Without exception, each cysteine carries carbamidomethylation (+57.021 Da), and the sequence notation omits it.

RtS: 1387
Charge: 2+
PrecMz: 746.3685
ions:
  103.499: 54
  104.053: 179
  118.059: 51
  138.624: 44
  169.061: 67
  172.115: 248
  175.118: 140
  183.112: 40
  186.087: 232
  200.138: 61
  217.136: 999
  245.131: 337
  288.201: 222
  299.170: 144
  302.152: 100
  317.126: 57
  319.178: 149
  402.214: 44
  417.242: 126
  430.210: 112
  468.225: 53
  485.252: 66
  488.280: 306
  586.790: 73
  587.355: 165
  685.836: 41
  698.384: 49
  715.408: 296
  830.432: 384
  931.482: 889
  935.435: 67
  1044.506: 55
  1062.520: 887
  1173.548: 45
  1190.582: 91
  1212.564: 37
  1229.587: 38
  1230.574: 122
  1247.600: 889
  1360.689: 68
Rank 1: MLGQMTDQVAELR
Posterior probability: 99%
PTMs: none
Formula: C61H106N18O21S2
Monoisotopic mass: 1490.7221 Da
Error: +0.2 ppm
Cleavages seen: 12 of 12
Ions assigned: 175.118 (y1); 288.201 (y2); 417.242 (y3); 488.280 (y4); 587.355 (y5); 715.408 (y6); 830.432 (y7); 931.482 (y8); 1062.520 (y9); 1190.582 (y10); 1247.600 (y11); 1360.689 (y12); 245.131 (b2); 302.152 (b3); 430.210 (b4); 698.384 (y6-NH3); 1044.506 (y9-H2O); 1173.548 (y10-NH3); 586.790 (y10-H2O 2+); 1229.587 (y11-H2O); 1230.574 (y11-NH3); 217.136 (a2); 402.214 (a4); 186.087 (internal GQ); 299.170 (internal LGQ); 317.126 (internal GQM); 104.053 (immonium M)

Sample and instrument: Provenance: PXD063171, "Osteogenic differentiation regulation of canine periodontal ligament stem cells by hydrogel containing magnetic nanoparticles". Species sampled: Canis lupus lupus. Sample conditions: material: periodontal ligament stem cells. The digest was prepared with trypsin. Source instrument: Q Exactive.